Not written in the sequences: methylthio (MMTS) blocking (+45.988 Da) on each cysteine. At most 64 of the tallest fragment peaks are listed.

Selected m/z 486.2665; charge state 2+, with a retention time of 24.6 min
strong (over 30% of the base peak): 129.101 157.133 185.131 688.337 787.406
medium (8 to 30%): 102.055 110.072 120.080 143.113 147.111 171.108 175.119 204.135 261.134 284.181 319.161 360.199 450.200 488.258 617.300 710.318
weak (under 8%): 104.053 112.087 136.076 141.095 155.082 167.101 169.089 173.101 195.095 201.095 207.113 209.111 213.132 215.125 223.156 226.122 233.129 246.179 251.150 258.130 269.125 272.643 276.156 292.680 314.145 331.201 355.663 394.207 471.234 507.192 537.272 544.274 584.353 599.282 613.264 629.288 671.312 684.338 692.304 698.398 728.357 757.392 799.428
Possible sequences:
* ALVAEQGQR [99%]
PTMs: none; Formula: C40H70N14O14; Precursor error: -1.2 ppm; Bond coverage: 6 of 8; Organism: Gallus gallus
Fragment ions:
- 102.06: immonium E
- 112.09: immonium R-17
- 157.13: a(2)
- 175.12: y(1)
- 185.13: b(2)
- 314.15: int(QGQ)
- 360.20: y(3)
- 394.21: y(7)(2+)
- 471.23: y(4)-17
- 488.26: y(4)
- 617.30: y(5)
- 671.31: y(6)-17
- 688.34: y(6)
- 787.41: y(7)

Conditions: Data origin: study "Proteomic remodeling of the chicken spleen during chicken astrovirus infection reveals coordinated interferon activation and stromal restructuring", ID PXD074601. Organism: Gallus gallus. The sample: strain: specific-pathogen-free White Leghorn; material: spleen; time: 4 days post-infection. Enzyme used for proteolysis: trypsin. Which instrument? Q Exactive.